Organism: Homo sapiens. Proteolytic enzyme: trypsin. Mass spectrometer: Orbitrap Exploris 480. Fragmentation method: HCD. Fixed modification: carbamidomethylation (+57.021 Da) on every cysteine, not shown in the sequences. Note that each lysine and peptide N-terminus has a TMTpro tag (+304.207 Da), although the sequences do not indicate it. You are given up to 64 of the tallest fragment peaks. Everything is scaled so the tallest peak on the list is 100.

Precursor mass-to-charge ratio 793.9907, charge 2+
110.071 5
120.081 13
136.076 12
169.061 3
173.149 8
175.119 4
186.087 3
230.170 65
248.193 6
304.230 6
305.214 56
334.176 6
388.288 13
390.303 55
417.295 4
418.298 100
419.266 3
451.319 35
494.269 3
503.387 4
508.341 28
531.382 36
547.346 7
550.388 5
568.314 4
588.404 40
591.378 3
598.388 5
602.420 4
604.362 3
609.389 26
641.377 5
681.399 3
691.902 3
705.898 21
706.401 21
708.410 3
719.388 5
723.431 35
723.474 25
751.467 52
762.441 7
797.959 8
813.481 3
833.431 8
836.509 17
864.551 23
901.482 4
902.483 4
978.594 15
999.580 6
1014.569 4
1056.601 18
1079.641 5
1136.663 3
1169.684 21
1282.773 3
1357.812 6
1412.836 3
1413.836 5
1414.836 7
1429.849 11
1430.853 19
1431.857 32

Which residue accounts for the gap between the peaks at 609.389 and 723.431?
With a residue mass of 114.043, asparagine (N) matches the gap of 114.042.

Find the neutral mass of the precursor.
Neutral mass: 1585.967 Da; formula: (m/z − 1.00728) × 2.

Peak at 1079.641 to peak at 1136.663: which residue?
A residue mass of 57.021, that of glycine (G), matches the observed gap of 57.022.

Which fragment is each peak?
451.319	y1 +K
508.341	y2 +G
609.389	y3 +T
723.431	y4 +N
836.509	y5 +I
999.580	y6 +Y
1056.601	y7 +G
1169.684	y8 +L
418.298	b1 +I
531.382	b2 +L
588.404	b3 +G
751.467	b4 +Y
864.551	b5 +I
978.594	b6 +N
1079.641	b7 +T
1136.663	b8 +G
591.378	y3-H2O
706.401	y4-NH3
390.303	a1
503.387	a2
723.474	a4
334.176	internal-LGY
136.076	immonium Y
305.214	whole tag

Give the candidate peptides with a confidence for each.
#1 ILGYINTGK (99%)